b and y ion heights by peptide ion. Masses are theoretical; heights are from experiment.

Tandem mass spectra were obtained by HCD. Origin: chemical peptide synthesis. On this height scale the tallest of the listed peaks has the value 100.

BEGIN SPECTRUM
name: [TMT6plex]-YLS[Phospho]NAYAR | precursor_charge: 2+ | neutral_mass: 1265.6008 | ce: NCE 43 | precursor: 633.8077
Peak, MZ, Relative intensity %, label
1, 858.396, 2, b5
2, 787.359, 2, b4
3, 673.316, 2, b3
4, 506.318, 18, b2
5, 480.257, 10, y4
6, 409.219, 12, y3
7, 393.234, 47, b1
8, 246.156, 16, y2
9, 175.119, 100, y1
END SPECTRUM

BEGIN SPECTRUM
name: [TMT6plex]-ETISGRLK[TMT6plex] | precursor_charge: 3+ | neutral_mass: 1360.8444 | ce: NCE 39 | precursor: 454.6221
Peak, MZ, Relative intensity %, label
1, 789.514, 6, y5
2, 717.398, 13, b5
3, 660.377, 17, b4
4, 573.345, 43, b3
5, 502.327, 43, y7++
6, 493.795, 8, b7++
7, 489.360, 75, y2
8, 460.260, 80, b2
9, 451.803, 11, y6++
10, 437.253, 53, b6++
11, 395.261, 8, y5++
12, 376.276, 100, y1
13, 359.213, 32, b1
14, 351.745, 5, y4++
15, 323.234, 3, y3++
16, 245.184, 4, y2++
END SPECTRUM

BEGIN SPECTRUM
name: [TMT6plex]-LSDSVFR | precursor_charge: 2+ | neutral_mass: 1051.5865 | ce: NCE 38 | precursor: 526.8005
Peak, MZ, Relative intensity %, label
1, 878.482, 9, b6
2, 731.414, 30, b5
3, 710.347, 14, y6
4, 632.345, 35, b4
5, 623.315, 2, y5
6, 545.313, 56, b3
7, 508.288, 77, y4
8, 430.286, 5, b2
9, 343.254, 19, b1
10, 322.187, 9, y2
11, 175.119, 100, y1
END SPECTRUM

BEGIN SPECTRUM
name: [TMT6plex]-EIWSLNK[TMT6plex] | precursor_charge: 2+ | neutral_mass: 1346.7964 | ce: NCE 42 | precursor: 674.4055
Peak, MZ, Relative intensity %, label
1, 989.598, 4, y6
2, 972.535, 3, b6
3, 876.514, 12, y5
4, 858.492, 3, b5
5, 745.408, 18, b4
6, 690.435, 22, y4
7, 658.376, 16, b3
8, 603.403, 11, y3
9, 490.319, 23, y2
10, 472.297, 45, b2
11, 376.276, 23, y1
12, 359.213, 100, b1
END SPECTRUM

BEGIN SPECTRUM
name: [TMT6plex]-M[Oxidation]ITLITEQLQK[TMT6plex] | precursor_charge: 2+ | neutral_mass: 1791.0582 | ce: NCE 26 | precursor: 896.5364
Peak, MZ, Relative intensity %, label
1, 1415.867, 29, y10
2, 1302.783, 43, y9
3, 1288.738, 14, b9
4, 1201.735, 30, y8
5, 1175.654, 13, b8
6, 1088.651, 53, y7
7, 1047.596, 17, b7
8, 975.567, 100, y6
9, 918.553, 14, b6
10, 874.520, 53, y5
11, 817.505, 66, b5
12, 745.477, 41, y4
13, 704.421, 44, b4
14, 617.418, 32, y3
15, 591.337, 30, b3
16, 504.334, 51, y2
17, 490.290, 43, b2
18, 377.206, 54, b1
19, 376.276, 68, y1
END SPECTRUM

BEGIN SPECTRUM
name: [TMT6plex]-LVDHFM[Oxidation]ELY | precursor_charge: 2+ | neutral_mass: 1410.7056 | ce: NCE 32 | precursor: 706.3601
Peak, MZ, Relative intensity %, label
1, 1117.555, 1, b7
2, 988.512, 2, b6
3, 841.477, 17, b5
4, 694.409, 59, b4
5, 615.823, 22, b8++
6, 571.243, 1, y4
7, 559.281, 100, b7++
8, 557.350, 43, b3
9, 494.760, 61, b6++
10, 442.323, 4, b2
11, 421.242, 33, b5++
12, 347.708, 38, b4++
13, 343.254, 4, b1
14, 295.165, 3, y2
15, 182.081, 4, y1
END SPECTRUM

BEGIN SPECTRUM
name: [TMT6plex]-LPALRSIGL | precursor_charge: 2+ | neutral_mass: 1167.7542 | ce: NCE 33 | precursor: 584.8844
Peak, MZ, Relative intensity %, label
1, 826.515, 87, y8
2, 729.462, 2, y7
3, 658.425, 1, y6
4, 624.428, 6, b4
5, 545.341, 2, y5
6, 519.337, 8, b8++
7, 511.344, 7, b3
8, 490.826, 7, b7++
9, 434.284, 7, b6++
10, 413.761, 4, y8++
11, 390.768, 18, b5++
12, 343.254, 100, b1
13, 302.207, 2, y3
14, 189.123, 7, y2
END SPECTRUM

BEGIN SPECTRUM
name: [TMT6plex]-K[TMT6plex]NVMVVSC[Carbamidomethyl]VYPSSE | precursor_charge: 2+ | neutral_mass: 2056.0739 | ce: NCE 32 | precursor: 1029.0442
Peak, MZ, Relative intensity %, label
1, 1638.911, 16, b10
2, 1475.848, 20, b9
3, 1376.779, 18, b8
4, 1216.749, 13, b7
5, 1129.717, 29, b6
6, 1030.648, 28, b5
7, 931.580, 23, b4
8, 912.002, 3, b12++
9, 819.959, 49, b10++
10, 800.539, 12, b3
11, 738.428, 94, b9++
12, 701.471, 8, b2
13, 688.893, 94, b8++
14, 608.878, 41, b7++
15, 587.428, 12, b1
16, 582.241, 32, y5
17, 419.177, 100, y4
18, 322.124, 11, y3
19, 235.092, 18, y2
20, 148.060, 5, y1
END SPECTRUM

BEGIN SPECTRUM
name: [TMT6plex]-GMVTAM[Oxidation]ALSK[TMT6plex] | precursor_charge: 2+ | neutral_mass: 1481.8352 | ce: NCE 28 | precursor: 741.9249
Peak, MZ, Relative intensity %, label
1, 1107.574, 7, b9
2, 1065.618, 14, y8
3, 1020.542, 21, b8
4, 966.549, 36, y7
5, 907.458, 14, b7
6, 865.501, 14, y6
7, 836.421, 14, b6
8, 794.464, 21, y5
9, 689.385, 57, b5
10, 647.429, 50, y4
11, 618.348, 57, b4
12, 576.392, 43, y3
13, 517.301, 100, b3
14, 463.308, 71, y2
15, 418.232, 79, b2
16, 376.276, 64, y1
17, 287.192, 29, b1
END SPECTRUM

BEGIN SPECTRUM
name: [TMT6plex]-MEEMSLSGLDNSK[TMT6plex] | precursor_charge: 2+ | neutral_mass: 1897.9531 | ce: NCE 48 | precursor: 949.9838
Peak, MZ, Relative intensity %, label
1, 1094.506, 4, b8
2, 1037.484, 4, b7
3, 950.452, 6, b6
4, 949.515, 4, y7
5, 837.368, 32, b5
6, 750.336, 36, b4
7, 692.378, 8, y4
8, 619.296, 100, b3
9, 577.351, 22, y3
10, 490.253, 88, b2
11, 475.261, 9, y7++
12, 463.308, 18, y2
13, 376.276, 33, y1
14, 361.211, 67, b1
END SPECTRUM

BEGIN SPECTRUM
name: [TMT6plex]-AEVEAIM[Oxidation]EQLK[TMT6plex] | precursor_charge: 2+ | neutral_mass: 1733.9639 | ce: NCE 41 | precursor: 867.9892
Peak, MZ, Relative intensity %, label
1, 989.518, 2, b7
2, 842.482, 29, b6
3, 746.461, 12, y4
4, 729.398, 80, b5
5, 658.361, 94, b4
6, 617.418, 15, y3
7, 529.318, 42, b3
8, 489.360, 22, y2
9, 430.250, 100, b2
10, 376.276, 48, y1
11, 301.207, 39, b1
END SPECTRUM

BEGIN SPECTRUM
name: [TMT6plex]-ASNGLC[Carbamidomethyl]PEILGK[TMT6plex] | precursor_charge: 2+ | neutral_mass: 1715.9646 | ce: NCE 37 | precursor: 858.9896
Peak, MZ, Relative intensity %, label
1, 1284.682, 6, b10
2, 1215.697, 5, y9
3, 1171.598, 12, b9
4, 1058.514, 36, b8
5, 1045.591, 25, y7
6, 885.561, 88, y6
7, 832.418, 72, b6
8, 672.388, 65, b5
9, 659.465, 28, y4
10, 559.304, 66, b4
11, 546.381, 74, y3
12, 502.282, 32, b3
13, 433.297, 100, y2
14, 388.239, 33, b2
15, 376.276, 59, y1
16, 301.207, 61, b1
END SPECTRUM

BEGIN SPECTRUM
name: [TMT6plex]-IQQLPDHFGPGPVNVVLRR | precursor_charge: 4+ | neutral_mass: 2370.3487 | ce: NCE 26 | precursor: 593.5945
Peak, MZ, Relative intensity %, label
1, 924.535, 9, b6
2, 830.458, 35, y15++
3, 808.443, 3, b13++
4, 781.931, 5, y14++
5, 733.086, 11, b18+++
6, 724.418, 9, y13++
7, 712.456, 22, b4
8, 710.383, 12, b11++
9, 655.888, 52, y12++
10, 634.355, 4, y17+++
11, 633.346, 19, b9++
12, 604.835, 27, b8++
13, 599.371, 33, b3
14, 591.669, 4, y16+++
15, 582.354, 100, y11++
16, 553.974, 36, y15+++
17, 553.843, 21, y10++
18, 543.373, 3, y4
19, 531.301, 41, b7++
20, 505.317, 3, y9++
21, 483.281, 30, y13+++
22, 471.313, 6, b2
23, 444.304, 3, y3
24, 378.746, 4, y6++
25, 343.254, 4, b1
26, 175.119, 7, y1
END SPECTRUM